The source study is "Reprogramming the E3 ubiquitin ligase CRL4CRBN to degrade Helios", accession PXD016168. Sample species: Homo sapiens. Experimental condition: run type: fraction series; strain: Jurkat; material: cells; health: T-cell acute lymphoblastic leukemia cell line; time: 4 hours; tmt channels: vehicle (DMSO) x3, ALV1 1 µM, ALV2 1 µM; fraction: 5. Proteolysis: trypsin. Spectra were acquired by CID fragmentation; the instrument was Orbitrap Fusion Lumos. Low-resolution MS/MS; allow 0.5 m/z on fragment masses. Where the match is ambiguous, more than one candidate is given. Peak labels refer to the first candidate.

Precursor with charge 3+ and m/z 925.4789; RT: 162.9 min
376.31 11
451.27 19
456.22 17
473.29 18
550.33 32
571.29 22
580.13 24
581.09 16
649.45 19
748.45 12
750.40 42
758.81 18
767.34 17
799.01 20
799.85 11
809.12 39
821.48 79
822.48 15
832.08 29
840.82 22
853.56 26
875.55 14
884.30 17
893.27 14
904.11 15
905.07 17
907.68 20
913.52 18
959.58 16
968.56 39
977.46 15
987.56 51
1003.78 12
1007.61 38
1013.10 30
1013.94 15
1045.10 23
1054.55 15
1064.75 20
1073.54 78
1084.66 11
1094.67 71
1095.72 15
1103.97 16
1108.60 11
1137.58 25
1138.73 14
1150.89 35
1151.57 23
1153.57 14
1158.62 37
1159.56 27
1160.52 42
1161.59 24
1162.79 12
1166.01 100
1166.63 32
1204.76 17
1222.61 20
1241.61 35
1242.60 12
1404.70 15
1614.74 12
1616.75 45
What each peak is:
  451.27 y3
  550.33 y4
  649.45 y5
  750.40 y6
  821.48 y7
  1007.61 y9
  1094.67 y10
  1241.61 y11
  1404.70 y12
  1616.75 y14
  809.12 y14(2+)
  987.56 y15(2+)
  1045.10 y16(2+)
  1073.54 y17(2+)
  1137.58 y18(2+)
  1166.01 y19(2+)
  1222.61 y20(2+)
  853.56 y21(3+)
  1158.62 b9
  767.34 b12(2+)
  840.82 b13(2+)
  884.30 b14(2+)
  977.46 b16(2+)
  1013.10 b17(2+)
  1064.75 y17-18(2+)
  832.08 b13-18(2+)
  875.55 b14-18(2+)
  968.56 b16-18(2+)
  1054.55 b18-18(2+)
  1153.57 b20-18(2+)
  822.48 y7 isotope
  1095.72 y10 isotope
  1159.56 b9 isotope
  1242.60 y11 isotope
Match: SENLGQGDK(+229.16)PDYFSSVATVVYLR
Chance of being right: 0.99
Modified residues: a TMT 6/10/11-plex tag on K9; Elemental formula: C121[13C]4H193N30[15N]O40; Calculated monoisotopic mass: 2773.4126 Da; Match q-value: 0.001; Organism: Homo sapiens